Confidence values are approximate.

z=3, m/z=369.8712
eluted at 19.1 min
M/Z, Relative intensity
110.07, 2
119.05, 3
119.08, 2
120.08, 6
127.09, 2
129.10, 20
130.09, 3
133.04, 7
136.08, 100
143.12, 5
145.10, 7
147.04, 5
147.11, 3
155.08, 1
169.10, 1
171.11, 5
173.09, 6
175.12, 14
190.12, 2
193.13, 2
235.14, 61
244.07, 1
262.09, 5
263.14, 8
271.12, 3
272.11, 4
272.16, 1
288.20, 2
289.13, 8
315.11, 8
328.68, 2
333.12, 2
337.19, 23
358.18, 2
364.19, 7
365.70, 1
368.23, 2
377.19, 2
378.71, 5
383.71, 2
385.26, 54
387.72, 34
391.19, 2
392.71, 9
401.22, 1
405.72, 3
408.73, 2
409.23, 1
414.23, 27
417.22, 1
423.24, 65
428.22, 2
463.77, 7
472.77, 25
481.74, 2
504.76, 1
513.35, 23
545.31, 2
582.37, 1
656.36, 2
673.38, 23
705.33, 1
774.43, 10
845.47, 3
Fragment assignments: 133.04 -> Imm-C(cam), 136.08 -> Imm-Y, 143.12 -> int(VA-CO), 145.10 -> int(AT-CO), 155.08 -> int(AT-H2O), 171.11 -> int(VA), 173.09 -> int(AT), 175.12 -> y1, 193.13 -> y3++, 235.14 -> a2, 244.07 -> int(TC[Carbamidomethyl]-H2O), 262.09 -> int(TC[Carbamidomethyl]), 263.14 -> b2, 272.16 -> int(VAT), 288.20 -> y2, 289.13 -> int(C[Carbamidomethyl]K), 315.11 -> int(ATC[Carbamidomethyl]-H2O), 328.68 -> y5-NH3++, 333.12 -> int(ATC[Carbamidomethyl]), 337.19 -> y5++, 368.23 -> y3-NH3, 378.71 -> y6-H2O++, 385.26 -> y3, 387.72 -> y6++, 414.23 -> y7-H2O++, 417.22 -> b4-H2O, 423.24 -> y7++, 463.77 -> y8-H2O++, 472.77 -> y8++, 513.35 -> y4, 656.36 -> y5-NH3, 673.38 -> y5, 705.33 -> b6-H2O, 774.43 -> y6, 845.47 -> y7
Rank 1: YVATC[Carbamidomethyl]KPLR (prob. 99%)
Mods: carbamidomethylation on C5; Elemental formula: C49H82N14O13S

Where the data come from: Recorded for this sample: run type: standard. How were the ions fragmented? By HCD. The peptides are synthetic standards.